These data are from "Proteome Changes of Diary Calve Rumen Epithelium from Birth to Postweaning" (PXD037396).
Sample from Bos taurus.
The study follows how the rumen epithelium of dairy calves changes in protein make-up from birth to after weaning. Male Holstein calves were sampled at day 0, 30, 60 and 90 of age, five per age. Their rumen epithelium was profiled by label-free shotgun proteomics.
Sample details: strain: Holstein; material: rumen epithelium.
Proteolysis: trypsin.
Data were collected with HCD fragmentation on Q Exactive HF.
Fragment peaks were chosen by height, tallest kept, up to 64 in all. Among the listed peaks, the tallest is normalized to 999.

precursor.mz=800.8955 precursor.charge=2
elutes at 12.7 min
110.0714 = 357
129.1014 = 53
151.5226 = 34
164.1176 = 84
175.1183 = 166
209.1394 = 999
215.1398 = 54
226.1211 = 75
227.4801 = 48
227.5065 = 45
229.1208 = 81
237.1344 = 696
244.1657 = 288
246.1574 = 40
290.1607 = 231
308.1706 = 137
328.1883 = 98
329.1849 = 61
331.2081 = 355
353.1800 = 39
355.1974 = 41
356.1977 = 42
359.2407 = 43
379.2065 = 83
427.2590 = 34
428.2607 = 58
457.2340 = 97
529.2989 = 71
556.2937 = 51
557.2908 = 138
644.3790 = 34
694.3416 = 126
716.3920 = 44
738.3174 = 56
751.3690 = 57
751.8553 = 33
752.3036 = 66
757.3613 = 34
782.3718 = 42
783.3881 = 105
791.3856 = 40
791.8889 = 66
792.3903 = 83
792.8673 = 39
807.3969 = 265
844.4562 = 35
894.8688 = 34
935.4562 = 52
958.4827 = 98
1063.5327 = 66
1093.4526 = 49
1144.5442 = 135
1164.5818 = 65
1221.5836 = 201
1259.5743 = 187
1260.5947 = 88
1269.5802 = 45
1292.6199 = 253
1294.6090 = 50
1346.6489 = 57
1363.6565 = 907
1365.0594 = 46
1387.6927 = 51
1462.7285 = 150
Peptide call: VNKDGENQEVEIAR - 0.98
PTMs: none
Error: -5.5 ppm
Share of listed intensity explained: 15%
Protein's organism: Bos taurus
Precursor neutral mass: 1599.776 Da
Order not fixed by the main ion series: G5-E6, E9-E11
Peak annotations: [(175.1183, "y1"), (246.1574, "y2"), (359.2407, "y3"), (457.2340, "b4"), (694.3416, "y12^2+"), (716.3920, "y6"), (751.3690, "y13^2+"), (757.3613, "b7"), (791.8889, "p-H2O^2+"), (792.3903, "p-NH3^2+"), (844.4562, "y7"), (958.4827, "y8"), (1144.5442, "y10"), (1259.5743, "y11"), (1387.6927, "y12")]